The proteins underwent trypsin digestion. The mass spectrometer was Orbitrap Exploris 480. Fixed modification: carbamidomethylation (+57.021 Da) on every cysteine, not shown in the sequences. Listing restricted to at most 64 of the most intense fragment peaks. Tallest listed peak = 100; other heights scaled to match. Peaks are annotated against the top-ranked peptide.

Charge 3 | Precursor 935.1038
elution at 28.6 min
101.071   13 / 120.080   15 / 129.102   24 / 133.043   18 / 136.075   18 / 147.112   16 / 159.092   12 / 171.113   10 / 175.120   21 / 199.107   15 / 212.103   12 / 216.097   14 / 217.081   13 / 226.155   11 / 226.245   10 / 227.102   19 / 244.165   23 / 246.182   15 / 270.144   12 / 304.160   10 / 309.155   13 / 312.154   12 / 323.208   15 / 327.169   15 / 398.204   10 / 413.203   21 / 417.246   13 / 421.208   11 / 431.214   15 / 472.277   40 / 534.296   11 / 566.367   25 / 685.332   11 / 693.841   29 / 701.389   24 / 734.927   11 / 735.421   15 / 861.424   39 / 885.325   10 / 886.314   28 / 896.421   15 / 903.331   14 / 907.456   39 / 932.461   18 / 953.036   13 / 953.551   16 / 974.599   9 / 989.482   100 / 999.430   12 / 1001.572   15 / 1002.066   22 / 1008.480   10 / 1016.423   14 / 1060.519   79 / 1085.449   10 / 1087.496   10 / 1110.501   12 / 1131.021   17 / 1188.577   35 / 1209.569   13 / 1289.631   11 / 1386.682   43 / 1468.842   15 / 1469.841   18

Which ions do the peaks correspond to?
175.12 y(1), 304.16 y(2), 417.25 y(3), 701.39 y(6), 861.42 y(7), 431.21 y(7)++, 932.46 y(8), 989.48 y(9), 1060.52 y(10), 1188.58 y(11), 1289.63 y(12), 1386.68 y(13), 693.84 y(13)++, 216.10 b(2), 903.33 b(7), 1016.42 b(8), 685.33 y(13)-NH3++, 885.33 b(7)-H2O, 886.31 b(7)-NH3, 1085.45 b(9)-H2O, 101.07 a(1), 171.11 internal-PT-CO, 199.11 internal-PT, 212.10 internal-NP, 217.08 internal-SE, 309.16 internal-PTQ-H2O, 327.17 internal-PTQ, 398.20 internal-PTQA, 133.04 immonium C(cam), 159.09 immonium W

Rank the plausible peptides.
QSEEENWISVTNPTQAGACGNILER - 99%

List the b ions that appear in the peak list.
b2, b7 and b8.

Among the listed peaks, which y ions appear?
y1, y2, y3, y6, y7, y8, y9, y10, y11, y12 and y13.

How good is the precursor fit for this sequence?
Since the calculated m/z is 935.1032, the error works out to +0.6 ppm.

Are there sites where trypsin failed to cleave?
Count: 0.